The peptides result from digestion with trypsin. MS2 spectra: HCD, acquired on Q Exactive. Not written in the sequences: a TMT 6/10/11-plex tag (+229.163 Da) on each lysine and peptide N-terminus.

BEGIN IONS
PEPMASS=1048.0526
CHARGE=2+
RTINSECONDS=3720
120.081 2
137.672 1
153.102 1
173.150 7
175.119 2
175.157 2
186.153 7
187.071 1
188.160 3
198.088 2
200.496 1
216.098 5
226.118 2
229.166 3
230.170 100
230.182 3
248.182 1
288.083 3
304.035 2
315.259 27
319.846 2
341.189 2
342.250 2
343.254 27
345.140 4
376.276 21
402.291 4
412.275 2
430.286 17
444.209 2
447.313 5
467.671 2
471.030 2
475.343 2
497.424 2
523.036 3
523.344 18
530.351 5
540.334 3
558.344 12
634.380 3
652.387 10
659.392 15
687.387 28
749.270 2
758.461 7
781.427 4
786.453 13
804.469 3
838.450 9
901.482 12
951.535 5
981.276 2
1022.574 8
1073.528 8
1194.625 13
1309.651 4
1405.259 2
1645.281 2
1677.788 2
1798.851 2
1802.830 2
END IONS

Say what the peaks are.
376.28 (y(1)), 523.34 (y(2)), 652.39 (y(3)), 781.43 (y(4)), 838.45 (y(5)), 951.54 (y(6)), 1022.57 (y(7)), 1194.63 (y(9)), 1309.65 (y(10)), 343.25 (b(1)), 430.29 (b(2)), 558.34 (b(3)), 687.39 (b(4)), 786.45 (b(5)), 901.48 (b(6)), 1073.53 (b(8)), 634.38 (y(3)-H2O), 412.28 (b(2)-H2O), 540.33 (b(3)-H2O), 315.26 (a(1)), 402.29 (a(2)), 530.35 (a(3)), 659.39 (a(4)), 758.46 (a(5)), 187.07 (int. DA), 198.09 (int. SQ-H2O), 216.10 (int. SQ), 288.08 (int. N(+0.98)GD), 345.14 (int. SQE), 444.21 (int. SQEV), 120.08 (immonium F), 230.17 (intact tag)

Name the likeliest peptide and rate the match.
ISQEVN(+0.98)GDALGEEFK (prob. 99%)

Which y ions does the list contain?
y1, y2, y3, y4, y5, y6, y7, y9 and y10.